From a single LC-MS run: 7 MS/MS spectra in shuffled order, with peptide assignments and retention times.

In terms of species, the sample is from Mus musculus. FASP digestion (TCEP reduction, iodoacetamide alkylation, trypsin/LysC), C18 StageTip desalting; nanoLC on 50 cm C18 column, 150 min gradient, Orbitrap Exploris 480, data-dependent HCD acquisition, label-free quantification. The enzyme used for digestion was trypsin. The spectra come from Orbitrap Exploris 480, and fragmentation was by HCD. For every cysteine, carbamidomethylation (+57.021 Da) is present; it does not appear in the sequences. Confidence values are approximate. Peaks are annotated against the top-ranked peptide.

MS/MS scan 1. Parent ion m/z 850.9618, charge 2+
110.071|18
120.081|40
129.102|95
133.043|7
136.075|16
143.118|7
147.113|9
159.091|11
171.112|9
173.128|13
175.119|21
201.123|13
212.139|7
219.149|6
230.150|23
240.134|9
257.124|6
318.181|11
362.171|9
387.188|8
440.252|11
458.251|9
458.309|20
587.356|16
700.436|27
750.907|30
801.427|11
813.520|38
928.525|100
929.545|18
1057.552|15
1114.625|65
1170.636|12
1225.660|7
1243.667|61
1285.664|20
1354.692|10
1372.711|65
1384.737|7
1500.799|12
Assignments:
* 159.091 = immonium W
* 173.128 = a2+
* 175.119 = y1+
* 201.123 = b2+
* 212.139 = TK-H2O internal
* 230.150 = TK internal
* 387.188 = KEE internal
* 440.252 = b4-H2O+
* 458.309 = y4+
* 587.356 = y5+
* 700.436 = y6+
* 750.907 = y12++
* 801.427 = y13++
* 813.520 = y7+
* 1114.625 = y9+
* 1225.660 = y10-H2O+
* 1243.667 = y10+
* 1354.692 = y11-H2O+
* 1372.711 = y11+
* 1500.799 = y12+
Call: VTKEEWDIIEGLIR [0.99]
Likely also present: AVFVDLEPTVIDEVR (2+), giving b2+ 171.112, b3+ 318.181, y9+ 1057.552, y10+ 1170.636, y11+ 1285.664, y12+ 1384.737
Retention time: 121.2 min

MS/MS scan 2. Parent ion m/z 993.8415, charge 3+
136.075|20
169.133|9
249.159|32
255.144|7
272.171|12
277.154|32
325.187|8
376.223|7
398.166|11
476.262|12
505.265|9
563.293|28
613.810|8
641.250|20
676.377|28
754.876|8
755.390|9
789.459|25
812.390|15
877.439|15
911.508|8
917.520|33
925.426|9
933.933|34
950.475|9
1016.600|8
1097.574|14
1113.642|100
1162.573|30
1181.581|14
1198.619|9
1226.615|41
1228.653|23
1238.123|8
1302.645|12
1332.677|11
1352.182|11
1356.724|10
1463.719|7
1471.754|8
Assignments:
* 136.075 = immonium Y
* 249.159 = a2+
* 255.144 = y2-NH3+
* 272.171 = y2+
* 277.154 = b2+
* 325.187 = PVQ internal
* 376.223 = b3+
* 398.166 = PGQD internal
* 476.262 = y4+
* 505.265 = b4+
* 563.293 = y5+
* 613.810 = b10++
* 641.250 = PGQDQD internal
* 676.377 = y6+
* 754.876 = b13++
* 789.459 = y7+
* 812.390 = b14++
* 877.439 = y16++
* 911.508 = b7+
* 917.520 = y8+
* 925.426 = b16-NH3++
* 933.933 = b16++
* 1097.574 = b9+
* 1113.642 = y10+
* 1181.581 = y21++
* 1198.619 = a10+
* 1226.615 = b10+
* 1238.123 = y22++
* 1302.645 = y23++
* 1352.182 = y24++
* 1356.724 = y12+
* 1471.754 = y13+
Call: LYVELHRGEEPGQDQDPVQLLSGFPR [0.90]
Retention time: 111.5 min

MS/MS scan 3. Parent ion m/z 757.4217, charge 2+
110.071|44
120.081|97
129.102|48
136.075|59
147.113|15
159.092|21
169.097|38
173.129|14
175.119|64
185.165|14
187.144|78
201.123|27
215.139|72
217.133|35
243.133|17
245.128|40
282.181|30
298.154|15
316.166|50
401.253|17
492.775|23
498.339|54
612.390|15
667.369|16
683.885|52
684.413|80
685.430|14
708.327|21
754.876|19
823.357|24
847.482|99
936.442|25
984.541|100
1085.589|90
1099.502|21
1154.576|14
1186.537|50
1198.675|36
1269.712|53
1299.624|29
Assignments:
* 110.071 = immonium H
* 120.081 = immonium F
* 136.075 = immonium Y
* 159.092 = immonium W
* 169.097 = PA internal
* 175.119 = y1+
* 217.133 = a2+
* 245.128 = b2+
* 282.181 = PAL internal
* 298.154 = b3-H2O+
* 316.166 = b3+
* 492.775 = y7++
* 498.339 = y4+
* 683.885 = y11++
* 684.413 = y5+
* 847.482 = y6+
* 984.541 = y7+
* 1085.589 = y8+
* 1198.675 = y9+
* 1269.712 = y10+
Call: FPALTHYWPLIR [0.99]
Likely also present: TIISYIDEQFER (2+), giving b2+ 215.139, y5+ 708.327, y6+ 823.357, y7+ 936.442, y8+ 1099.502, y9+ 1186.537, y10+ 1299.624
Retention time: 118.4 min

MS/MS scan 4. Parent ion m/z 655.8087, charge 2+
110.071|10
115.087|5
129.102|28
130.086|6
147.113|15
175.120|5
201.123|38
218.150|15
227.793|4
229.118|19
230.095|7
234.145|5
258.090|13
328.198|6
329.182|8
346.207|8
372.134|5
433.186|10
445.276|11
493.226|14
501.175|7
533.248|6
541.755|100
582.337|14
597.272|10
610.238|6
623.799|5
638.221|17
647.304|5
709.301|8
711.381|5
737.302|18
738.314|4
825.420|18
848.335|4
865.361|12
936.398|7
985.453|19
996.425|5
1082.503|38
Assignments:
* 110.071 = immonium H
* 129.102 = y1-H2O+
* 130.086 = y1-NH3+
* 147.113 = y1+
* 201.123 = a2+
* 218.150 = y2+
* 229.118 = b2+
* 230.095 = PC-CO internal
* 258.090 = PC internal
* 328.198 = y3-H2O+
* 329.182 = y3-NH3+
* 346.207 = y3+
* 372.134 = PCN internal
* 445.276 = y4+
* 493.226 = y8++
* 501.175 = EPCN internal
* 533.248 = y9-NH3++
* 541.755 = y9++
* 582.337 = y5+
* 597.272 = y10-H2O++
* 647.304 = precursor-NH3++
* 711.381 = y6+
* 737.302 = PCNEHV internal
* 825.420 = y7+
* 848.335 = b7-H2O+
* 985.453 = y8+
* 1082.503 = y9+
Call: VEPCNEHVQAK [0.99]
Retention time: 38.2 min

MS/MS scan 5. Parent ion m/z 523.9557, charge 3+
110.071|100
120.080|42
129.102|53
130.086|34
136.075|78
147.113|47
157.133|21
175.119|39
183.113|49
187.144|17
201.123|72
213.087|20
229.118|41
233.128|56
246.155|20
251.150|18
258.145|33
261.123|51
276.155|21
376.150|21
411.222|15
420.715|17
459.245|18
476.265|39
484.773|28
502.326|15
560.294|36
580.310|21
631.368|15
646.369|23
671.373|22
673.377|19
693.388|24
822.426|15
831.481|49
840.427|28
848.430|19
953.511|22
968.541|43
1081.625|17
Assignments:
* 110.071 = immonium H
* 129.102 = y1-H2O+
* 130.086 = y1-NH3+
* 136.075 = immonium Y
* 147.113 = y1+
* 201.123 = a2+
* 213.087 = DP internal
* 229.118 = b2+
* 233.128 = PY-CO internal
* 251.150 = LH internal
* 258.145 = y2-H2O+
* 261.123 = PY internal
* 276.155 = y2+
* 376.150 = DPY internal
* 476.265 = y8-NH3++
* 484.773 = y8++
* 502.326 = y4+
* 631.368 = y5+
* 671.373 = y11++
* 831.481 = y7+
* 968.541 = y8+
* 1081.625 = y9+
Call: LDPYLHSLELLEK [0.99]
Retention time: 107.3 min

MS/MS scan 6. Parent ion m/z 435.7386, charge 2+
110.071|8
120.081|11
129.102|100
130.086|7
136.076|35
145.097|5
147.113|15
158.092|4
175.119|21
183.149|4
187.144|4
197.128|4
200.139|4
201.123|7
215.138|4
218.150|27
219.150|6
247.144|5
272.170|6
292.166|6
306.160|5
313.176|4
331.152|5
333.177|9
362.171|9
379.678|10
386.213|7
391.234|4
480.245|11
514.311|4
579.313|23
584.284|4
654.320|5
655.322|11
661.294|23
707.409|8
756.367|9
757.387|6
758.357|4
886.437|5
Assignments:
* 120.081 = immonium F
* 129.102 = y1-H2O+
* 130.086 = y1-NH3+
* 136.076 = immonium Y
* 147.113 = y1+
* 200.139 = y2-H2O+
* 201.123 = y2-NH3+
* 218.150 = y2+
* 292.166 = b2+
* 333.177 = y3+
* 362.171 = VFD internal
* 391.234 = b3+
* 480.245 = y4+
* 579.313 = y5+
* 707.409 = y6+
Call: YKVFDAK [0.99]
Retention time: 49.6 min

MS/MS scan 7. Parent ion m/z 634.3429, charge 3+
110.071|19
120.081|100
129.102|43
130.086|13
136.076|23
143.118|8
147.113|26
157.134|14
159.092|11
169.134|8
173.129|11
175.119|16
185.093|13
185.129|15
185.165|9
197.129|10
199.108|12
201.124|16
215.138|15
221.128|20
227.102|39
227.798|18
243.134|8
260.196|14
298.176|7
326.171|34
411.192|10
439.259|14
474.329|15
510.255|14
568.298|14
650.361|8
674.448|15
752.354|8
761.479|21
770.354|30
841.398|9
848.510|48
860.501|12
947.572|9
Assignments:
* 129.102 = y1-H2O+
* 130.086 = y1-NH3+
* 147.113 = y1+
* 185.093 = b2+
* 260.196 = y2+
* 326.171 = PEV internal
* 411.192 = b4+
* 439.259 = PEVL internal
* 474.329 = y4+
* 510.255 = b5+
* 568.298 = PEVLE internal
* 674.448 = y6+
* 761.479 = y7+
* 848.510 = y8+
* 947.572 = y9+
Call: (+42.01)-AAPEVLESDVSSSITLLK [0.99]
Retention time: 132.2 min